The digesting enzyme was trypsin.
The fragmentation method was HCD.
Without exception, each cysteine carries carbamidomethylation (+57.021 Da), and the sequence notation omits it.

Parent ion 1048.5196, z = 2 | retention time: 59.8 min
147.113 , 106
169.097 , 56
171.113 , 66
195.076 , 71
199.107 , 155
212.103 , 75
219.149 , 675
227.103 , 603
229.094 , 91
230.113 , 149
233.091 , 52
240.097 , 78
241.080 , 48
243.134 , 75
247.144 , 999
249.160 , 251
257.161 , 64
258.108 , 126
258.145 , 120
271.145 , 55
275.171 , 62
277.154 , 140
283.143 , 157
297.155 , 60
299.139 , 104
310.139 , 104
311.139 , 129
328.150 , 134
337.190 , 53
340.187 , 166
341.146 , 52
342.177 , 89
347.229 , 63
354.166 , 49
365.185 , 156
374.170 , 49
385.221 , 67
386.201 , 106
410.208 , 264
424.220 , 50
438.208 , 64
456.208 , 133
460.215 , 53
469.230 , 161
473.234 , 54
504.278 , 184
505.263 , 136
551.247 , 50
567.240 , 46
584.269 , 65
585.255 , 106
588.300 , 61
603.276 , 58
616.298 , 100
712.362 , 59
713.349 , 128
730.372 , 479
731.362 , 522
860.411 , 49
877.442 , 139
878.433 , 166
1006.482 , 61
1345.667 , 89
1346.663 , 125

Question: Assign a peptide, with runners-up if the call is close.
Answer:
1) VFYLGGNPEIEFPETQQK (prob. 0.99)

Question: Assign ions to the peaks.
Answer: 147.113 (y1); 219.149 (a2); 229.094 (GGN internal); 247.144 (b2); 257.161 (y2-H2O); 258.145 (y2-NH3); 275.171 (y2); 310.139 (PET-H2O internal); 328.150 (PET internal); 340.187 (PEI internal); 341.146 (NPE internal); 342.177 (LGGN internal); 374.170 (EFP internal); 385.221 (y3-H2O); 386.201 (y3-NH3); 410.208 (b3); 424.220 (FYL internal); 456.208 (PETQ internal); 469.230 (PEIE internal); 504.278 (y4); 584.269 (PETQQ internal); 616.298 (y5-NH3); 712.362 (y6-H2O); 713.349 (y6-NH3); 730.372 (y6); 860.411 (y7-NH3); 877.442 (y7); 1006.482 (y8); 1345.667 (y11); 1346.663 (y11 isotope)

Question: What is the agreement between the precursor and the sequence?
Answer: The expected m/z is 1048.5204, making the error -0.8 ppm.

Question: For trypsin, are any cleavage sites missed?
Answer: None present.

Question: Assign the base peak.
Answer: m/z 247.144 is assigned as b2, that is, the first 2 residues (VF), charge 1+.

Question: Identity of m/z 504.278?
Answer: The signal at m/z 504.278 corresponds to y4, namely the last 4 residues (TQQK), charge 1+.